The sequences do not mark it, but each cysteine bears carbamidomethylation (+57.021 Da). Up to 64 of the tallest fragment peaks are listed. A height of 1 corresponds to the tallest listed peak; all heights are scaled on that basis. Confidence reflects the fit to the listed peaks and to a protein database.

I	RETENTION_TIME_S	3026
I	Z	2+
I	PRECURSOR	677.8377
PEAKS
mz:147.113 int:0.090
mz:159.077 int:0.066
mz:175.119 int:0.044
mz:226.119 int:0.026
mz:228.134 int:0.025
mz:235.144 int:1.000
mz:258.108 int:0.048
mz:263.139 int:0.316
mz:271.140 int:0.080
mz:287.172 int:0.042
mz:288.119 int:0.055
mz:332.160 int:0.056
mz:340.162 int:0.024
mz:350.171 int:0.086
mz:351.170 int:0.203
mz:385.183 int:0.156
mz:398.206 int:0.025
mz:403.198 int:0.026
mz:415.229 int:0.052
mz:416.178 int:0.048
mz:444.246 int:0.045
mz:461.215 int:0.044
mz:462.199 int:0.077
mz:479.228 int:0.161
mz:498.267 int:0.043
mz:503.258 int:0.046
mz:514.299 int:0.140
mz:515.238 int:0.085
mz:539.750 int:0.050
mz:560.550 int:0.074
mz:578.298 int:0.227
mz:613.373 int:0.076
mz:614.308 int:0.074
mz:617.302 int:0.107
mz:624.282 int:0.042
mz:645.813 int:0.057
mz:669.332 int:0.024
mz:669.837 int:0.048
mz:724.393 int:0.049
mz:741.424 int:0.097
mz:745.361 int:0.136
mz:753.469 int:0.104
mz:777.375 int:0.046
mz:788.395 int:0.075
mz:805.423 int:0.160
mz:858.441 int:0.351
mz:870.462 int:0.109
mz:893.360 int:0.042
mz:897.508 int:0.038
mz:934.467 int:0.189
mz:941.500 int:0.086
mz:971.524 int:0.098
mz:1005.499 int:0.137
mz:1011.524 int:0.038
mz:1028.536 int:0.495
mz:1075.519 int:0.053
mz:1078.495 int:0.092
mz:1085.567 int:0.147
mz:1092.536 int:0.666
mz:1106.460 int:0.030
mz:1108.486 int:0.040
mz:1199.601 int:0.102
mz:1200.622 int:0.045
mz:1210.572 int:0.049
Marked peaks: 147.113 is y(1), 351.170 is y(3), 479.228 is y(4), 578.298 is y(5), 805.423 is y(7), 934.467 is y(8), 1005.499 is y(9), 503.258 is y(9)++, 1092.536 is y(10), 263.139 is b(2), 350.171 is b(3), 777.375 is b(7), 287.172 is y(3)-CH4SO, 415.229 is y(4)-CH4SO, 461.215 is y(4)-H2O, 462.199 is y(4)-NH3, 514.299 is y(5)-CH4SO, 741.424 is y(7)-CH4SO, 788.395 is y(7)-NH3, 870.462 is y(8)-CH4SO, 941.500 is y(9)-CH4SO, 1028.536 is y(10)-CH4SO, 1075.519 is y(10)-NH3, 332.160 is b(3)-H2O, 403.198 is b(4)-H2O, 858.441 is b(8)-H2O, 235.144 is a(2), 159.077 is internal-SA, 228.134 is internal-QV, 258.108 is internal-EQ, 288.119 is internal-SAE, 416.178 is internal-SAEQ
Candidates: {"YVSAEQVVQGM[+15.9949]K": "confident"}
Mods: oxidation on M11 | Formula: C58H95N15O20S | Calculated mass: 1353.6599 Da | Error: +0.7 ppm | Intensity explained: 72% | Cleavages seen: 8 of 11

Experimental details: The sample comes from Homo sapiens. Sample conditions: strain: NB4; material: cells; medium: RPMI-1640; method: label-free nanoLC-MS/MS, Q Exactive, Top10 HCD. Note that fragmentation was by HCD.